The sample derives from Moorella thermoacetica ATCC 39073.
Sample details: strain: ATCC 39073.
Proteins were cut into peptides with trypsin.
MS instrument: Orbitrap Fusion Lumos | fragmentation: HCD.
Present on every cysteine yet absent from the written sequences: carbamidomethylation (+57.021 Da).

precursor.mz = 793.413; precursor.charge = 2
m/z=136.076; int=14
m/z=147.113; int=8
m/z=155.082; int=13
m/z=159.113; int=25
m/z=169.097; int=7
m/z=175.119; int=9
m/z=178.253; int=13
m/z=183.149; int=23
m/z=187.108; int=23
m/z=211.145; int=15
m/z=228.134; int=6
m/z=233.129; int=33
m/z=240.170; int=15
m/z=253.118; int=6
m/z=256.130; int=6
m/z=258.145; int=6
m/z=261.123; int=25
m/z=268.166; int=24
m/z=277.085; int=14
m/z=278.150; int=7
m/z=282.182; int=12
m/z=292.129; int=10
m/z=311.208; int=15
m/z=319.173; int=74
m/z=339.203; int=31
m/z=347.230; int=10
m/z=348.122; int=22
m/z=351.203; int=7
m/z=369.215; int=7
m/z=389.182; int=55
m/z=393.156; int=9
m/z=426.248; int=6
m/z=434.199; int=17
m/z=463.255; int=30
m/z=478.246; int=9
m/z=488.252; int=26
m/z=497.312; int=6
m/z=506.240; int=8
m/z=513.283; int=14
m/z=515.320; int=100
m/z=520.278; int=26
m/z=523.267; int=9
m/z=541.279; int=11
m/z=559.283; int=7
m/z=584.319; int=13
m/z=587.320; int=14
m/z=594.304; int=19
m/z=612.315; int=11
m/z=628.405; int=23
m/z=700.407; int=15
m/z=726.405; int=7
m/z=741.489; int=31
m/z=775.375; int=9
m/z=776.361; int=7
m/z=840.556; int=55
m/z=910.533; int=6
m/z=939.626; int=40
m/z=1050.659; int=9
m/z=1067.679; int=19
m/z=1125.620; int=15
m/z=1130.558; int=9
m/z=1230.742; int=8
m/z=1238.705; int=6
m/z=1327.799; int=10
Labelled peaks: 136.076 immonium Y, 147.113 y1, 277.085 b2, 348.122 b3, 726.405 y6, 910.533 y8, 1125.620 y10, 1238.705 y11
Sequences that fit: {"M[+15.9949]EALSQALYTLTTK": "90%"}
PTMs: oxidation on M1
Molecular formula: C69H116N16O24S
Monoisotopic mass: 1584.8069 Da
Share of listed intensity explained: 8%
Bond coverage: 6 of 13
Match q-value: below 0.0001
Source protein: Chaperone protein DnaK (dnaK, Q2RKX4)
Position in protein: 559-572
Species: Moorella thermoacetica
Measured neutral mass: 1584.811 Da
Order not shown by the fragments: M1-E2, S5-Q6, A7-L8, Y9-T13